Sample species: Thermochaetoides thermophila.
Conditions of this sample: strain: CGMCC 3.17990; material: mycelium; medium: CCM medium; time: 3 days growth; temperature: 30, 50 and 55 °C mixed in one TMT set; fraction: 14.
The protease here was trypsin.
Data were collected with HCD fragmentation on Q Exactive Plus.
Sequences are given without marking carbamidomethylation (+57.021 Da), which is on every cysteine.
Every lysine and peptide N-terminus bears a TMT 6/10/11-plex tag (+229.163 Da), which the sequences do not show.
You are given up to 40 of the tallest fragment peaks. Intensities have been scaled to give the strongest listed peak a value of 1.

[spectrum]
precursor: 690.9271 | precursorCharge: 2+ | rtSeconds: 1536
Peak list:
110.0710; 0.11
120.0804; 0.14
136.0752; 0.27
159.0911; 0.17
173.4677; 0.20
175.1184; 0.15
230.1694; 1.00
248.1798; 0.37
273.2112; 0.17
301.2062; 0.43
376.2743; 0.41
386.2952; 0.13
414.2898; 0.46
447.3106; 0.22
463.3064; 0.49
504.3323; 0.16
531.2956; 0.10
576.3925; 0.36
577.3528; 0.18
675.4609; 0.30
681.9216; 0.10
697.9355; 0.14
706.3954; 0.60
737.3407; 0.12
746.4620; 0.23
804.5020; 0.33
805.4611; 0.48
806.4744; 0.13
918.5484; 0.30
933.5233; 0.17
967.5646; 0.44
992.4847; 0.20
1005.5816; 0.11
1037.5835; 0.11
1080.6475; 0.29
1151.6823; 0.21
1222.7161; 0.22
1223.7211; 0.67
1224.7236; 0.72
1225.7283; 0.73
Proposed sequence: ALYEVISK
Chance of being right: 0.99
Calculated mass: 1379.8430 Da
Precursor error: -2.4 ppm
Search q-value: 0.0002
From protein: Ribosomal protein L19 (CTHT_0047080, G0S9T3)
Species: Chaetomium thermophilum
Fragment assignments:
| m/z | ion |
|---|---|
| 230.1694 | tag ion |
| 706.3954 | b4 |
| 463.3064 | y2 |
| 805.4611 | b5 |
| 414.2898 | b2 |
| 967.5646 | y6 |
| 301.2062 | b1 |
| 376.2743 | y1 |
| 576.3925 | y3 |
| 804.5020 | y5 |
| 918.5484 | b6 |
| 675.4609 | y4 |
| 1080.6475 | y7 |
| 136.0752 | imm. Y |
| 577.3528 | b3 |
| 273.2112 | a1 |
| 386.2952 | a2 |
| 1005.5816 | b7 |
| 681.9216 | p-H2O²⁺ |